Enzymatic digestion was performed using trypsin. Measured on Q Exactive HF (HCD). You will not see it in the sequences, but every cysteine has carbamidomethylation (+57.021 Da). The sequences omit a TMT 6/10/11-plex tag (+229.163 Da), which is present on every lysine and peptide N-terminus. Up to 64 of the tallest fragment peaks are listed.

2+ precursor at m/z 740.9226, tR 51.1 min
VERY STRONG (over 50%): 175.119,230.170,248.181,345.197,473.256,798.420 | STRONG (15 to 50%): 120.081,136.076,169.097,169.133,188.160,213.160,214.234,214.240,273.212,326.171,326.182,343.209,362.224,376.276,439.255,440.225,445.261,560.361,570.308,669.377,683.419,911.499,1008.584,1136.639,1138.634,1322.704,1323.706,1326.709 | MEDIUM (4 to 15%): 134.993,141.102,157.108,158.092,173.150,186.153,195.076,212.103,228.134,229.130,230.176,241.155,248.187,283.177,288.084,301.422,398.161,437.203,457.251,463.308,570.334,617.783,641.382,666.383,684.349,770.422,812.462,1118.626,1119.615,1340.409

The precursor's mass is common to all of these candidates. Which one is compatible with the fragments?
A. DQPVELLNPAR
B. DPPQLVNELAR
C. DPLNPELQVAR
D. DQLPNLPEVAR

Option A, DQPVELLNPAR. Matched ions (b and y): 15 for A, 3 for B, 5 for C and 5 for D.

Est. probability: 0.99
Ions assigned: 141.102: internal-PA-CO, 157.108: y1-H2O, 158.092: y1-NH3, 169.097: internal-PA, 175.119: y1, 212.103: internal-NP, 228.134: internal-LN, 229.130: y2-NH3, 230.170: whole tag, 326.171: internal-PVE, 326.182: y3-NH3, 343.209: y3, 345.197: b1, 439.255: internal-PVEL, 440.225: y4-NH3, 445.261: a2, 457.251: y4, 473.256: b2, 570.308: b3, 570.334: y5, 641.382: a4, 666.383: internal-PVELLN, 669.377: b4, 683.419: y6, 770.422: a5, 798.420: b5, 812.462: y7, 911.499: b6, 1008.584: y9, 1118.626: y10-H2O, 1119.615: y10-NH3, 1136.639: y10, 1138.634: b8